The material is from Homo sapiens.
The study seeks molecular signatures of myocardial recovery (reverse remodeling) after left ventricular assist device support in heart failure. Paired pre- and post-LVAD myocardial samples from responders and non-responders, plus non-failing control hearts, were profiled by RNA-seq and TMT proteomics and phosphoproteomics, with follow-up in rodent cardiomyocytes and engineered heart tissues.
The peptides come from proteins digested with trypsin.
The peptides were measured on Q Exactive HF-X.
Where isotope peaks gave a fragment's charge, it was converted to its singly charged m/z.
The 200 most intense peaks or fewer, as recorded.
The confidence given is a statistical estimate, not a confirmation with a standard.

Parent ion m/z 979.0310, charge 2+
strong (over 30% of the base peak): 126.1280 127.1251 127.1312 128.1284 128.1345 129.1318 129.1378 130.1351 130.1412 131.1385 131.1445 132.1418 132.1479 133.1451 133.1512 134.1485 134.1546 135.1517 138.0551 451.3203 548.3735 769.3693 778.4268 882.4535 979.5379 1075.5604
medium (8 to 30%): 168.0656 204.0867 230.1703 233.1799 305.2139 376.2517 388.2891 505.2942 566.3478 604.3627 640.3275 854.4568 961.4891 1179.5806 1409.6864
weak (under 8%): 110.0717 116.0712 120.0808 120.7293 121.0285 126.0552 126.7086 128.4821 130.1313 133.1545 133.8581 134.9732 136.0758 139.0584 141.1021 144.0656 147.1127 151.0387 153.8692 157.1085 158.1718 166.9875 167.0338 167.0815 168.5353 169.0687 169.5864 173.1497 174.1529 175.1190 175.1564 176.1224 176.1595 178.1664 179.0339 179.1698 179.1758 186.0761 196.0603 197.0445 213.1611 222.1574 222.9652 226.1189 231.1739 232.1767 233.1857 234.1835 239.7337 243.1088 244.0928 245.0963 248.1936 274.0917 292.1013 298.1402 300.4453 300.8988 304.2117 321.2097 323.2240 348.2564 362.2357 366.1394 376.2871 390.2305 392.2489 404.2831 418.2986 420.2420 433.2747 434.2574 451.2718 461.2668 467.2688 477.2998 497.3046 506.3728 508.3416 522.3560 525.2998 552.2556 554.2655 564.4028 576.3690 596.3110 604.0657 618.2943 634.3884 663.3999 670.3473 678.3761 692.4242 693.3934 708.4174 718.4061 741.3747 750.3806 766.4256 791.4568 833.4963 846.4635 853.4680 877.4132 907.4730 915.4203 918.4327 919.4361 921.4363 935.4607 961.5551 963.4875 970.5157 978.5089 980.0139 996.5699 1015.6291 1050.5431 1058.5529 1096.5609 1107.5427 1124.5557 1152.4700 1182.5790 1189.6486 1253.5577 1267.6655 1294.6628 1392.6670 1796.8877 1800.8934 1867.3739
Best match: [TMTpro]-AEVNQDYGLDPK[TMTpro] (prob. 99%)
Molecular formula: C74[13C]14H139N17[15N]4O28
Theoretical neutral mass: 1956.0450 Da
Error: +1.3 ppm
Share of listed intensity explained: 74%
Bond coverage: 10 of 11
Protein match: Fumarate hydratase, mitochondrial (FH, P07954)
Measured neutral mass: 1956.047 Da
Order taken from the database: G8-L9
Fragment assignments:
mz,ion
451.3203,y1 +K[TMTpro]
548.3735,y2 +P
663.3999,y3 +D
996.5699,y6 +YGL
376.2517,b1 +[TMTpro]-A
505.2942,b2 +E
604.3627,b3 +V
718.4061,b4 +N
846.4635,b5 +Q
961.4891,b6 +D
1124.5557,b7 +Y
1294.6628,b9 +GL
1409.6864,b10 +D
1392.6670,b10-NH3
348.2564,a1
477.2998,a2
576.3690,a3
1096.5609,a7
970.5157,precursor-NH3^2+
136.0758,imm Y
305.2139,cleaved tag
126.1280,tag reporter
127.1251,tag reporter
127.1312,tag reporter
128.1284,tag reporter
128.1345,tag reporter
129.1318,tag reporter
129.1378,tag reporter
130.1313,tag reporter
130.1351,tag reporter
130.1412,tag reporter
131.1385,tag reporter
131.1445,tag reporter
132.1418,tag reporter
132.1479,tag reporter
133.1451,tag reporter
133.1512,tag reporter
133.1545,tag reporter
134.1485,tag reporter
134.1546,tag reporter
135.1517,tag reporter